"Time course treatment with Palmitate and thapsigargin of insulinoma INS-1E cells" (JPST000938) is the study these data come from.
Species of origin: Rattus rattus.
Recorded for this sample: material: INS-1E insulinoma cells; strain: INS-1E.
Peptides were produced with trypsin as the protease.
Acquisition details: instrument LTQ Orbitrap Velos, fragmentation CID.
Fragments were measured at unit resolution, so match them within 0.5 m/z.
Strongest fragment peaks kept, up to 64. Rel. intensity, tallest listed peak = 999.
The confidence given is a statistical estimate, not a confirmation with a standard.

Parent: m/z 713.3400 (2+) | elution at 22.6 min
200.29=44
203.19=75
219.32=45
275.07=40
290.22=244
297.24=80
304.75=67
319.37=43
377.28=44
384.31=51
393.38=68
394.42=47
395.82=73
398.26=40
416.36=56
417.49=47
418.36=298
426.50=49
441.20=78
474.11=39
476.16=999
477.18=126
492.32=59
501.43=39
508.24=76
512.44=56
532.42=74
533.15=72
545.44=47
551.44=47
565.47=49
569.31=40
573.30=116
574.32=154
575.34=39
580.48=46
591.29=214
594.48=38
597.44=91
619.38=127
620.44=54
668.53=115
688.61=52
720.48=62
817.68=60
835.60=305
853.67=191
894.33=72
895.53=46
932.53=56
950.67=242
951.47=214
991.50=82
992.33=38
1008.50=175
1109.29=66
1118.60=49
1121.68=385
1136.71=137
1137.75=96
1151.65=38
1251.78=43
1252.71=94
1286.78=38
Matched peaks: 290.22: y2 | 418.36: b1 | 476.16: y4 | 477.18: y4 13C | 532.42: b2 | 573.30: y5-H2O | 574.32: y5-NH3 | 575.34: y5-NH3 13C | 591.29: y5 | 619.38: b3 | 620.44: b3 13C | 688.61: b4-H2O | 720.48: y6 | 835.60: b5 | 894.33: y8 | 932.53: b6-H2O | 950.67: b6 | 991.50: y9-NH3 | 992.33: y9-NH3 13C | 1008.50: y9 | 1118.60: b8-H2O | 1136.71: b8 | 1137.75: b8 13C
Potential peptides:
* [+304.2054]-LNSSEN[+0.9840]GEDR - high
Modified residues: an iTRAQ 8-plex tag on the N-terminus and deamidation on N6
Precursor error: -2.2 ppm
Explained intensity: 56%
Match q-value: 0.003
Precursor neutral mass: 1424.665 Da